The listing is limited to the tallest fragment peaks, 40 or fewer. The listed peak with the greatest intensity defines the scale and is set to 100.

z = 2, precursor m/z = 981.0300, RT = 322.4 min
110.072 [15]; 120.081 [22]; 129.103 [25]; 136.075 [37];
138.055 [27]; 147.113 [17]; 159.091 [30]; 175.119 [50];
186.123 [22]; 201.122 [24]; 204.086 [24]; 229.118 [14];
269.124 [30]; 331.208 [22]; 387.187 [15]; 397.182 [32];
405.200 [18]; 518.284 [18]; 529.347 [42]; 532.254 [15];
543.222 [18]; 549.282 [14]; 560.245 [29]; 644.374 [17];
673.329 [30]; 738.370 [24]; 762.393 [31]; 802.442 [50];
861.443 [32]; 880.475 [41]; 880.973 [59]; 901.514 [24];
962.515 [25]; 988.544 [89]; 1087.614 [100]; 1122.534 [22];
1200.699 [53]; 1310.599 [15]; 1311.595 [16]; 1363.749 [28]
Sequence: ISPGNQYIVSVSADGAILR as its M+1 isotope - strong, 90%
Mods: none | Backbone bonds with an ion: 10 of 18 | Order taken from the database: I1-S2, P3-Q6, S12-A13, G15-L18
Peak annotations:
| m/z | ion |
|---|---|
| 175.119 | y1 +R |
| 529.347 | y5 |
| 644.374 | y6 +D |
| 802.442 | y8 +SA |
| 901.514 | y9 +V |
| 988.544 | y10 +S |
| 1087.614 | y11 +V |
| 1200.699 | y12 +I |
| 1363.749 | y13 +Y |
| 880.475 | y17 2+ |
| 201.122 | b2 +IS |
| 269.124 | int PGN |
| 397.182 | int PGNQ |
| 560.245 | int PGNQY |
| 673.329 | int PGNQYI |
| 136.075 | immonium Y |
| 880.973 | y17 2+ isotope |

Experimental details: The sample analysed here came from Homo sapiens. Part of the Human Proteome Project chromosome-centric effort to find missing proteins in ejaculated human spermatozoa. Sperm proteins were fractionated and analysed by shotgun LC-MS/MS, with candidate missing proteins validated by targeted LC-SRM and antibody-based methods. The sample: material: ejaculated spermatozoa. The digesting enzyme was trypsin. Fragmentation = HCD.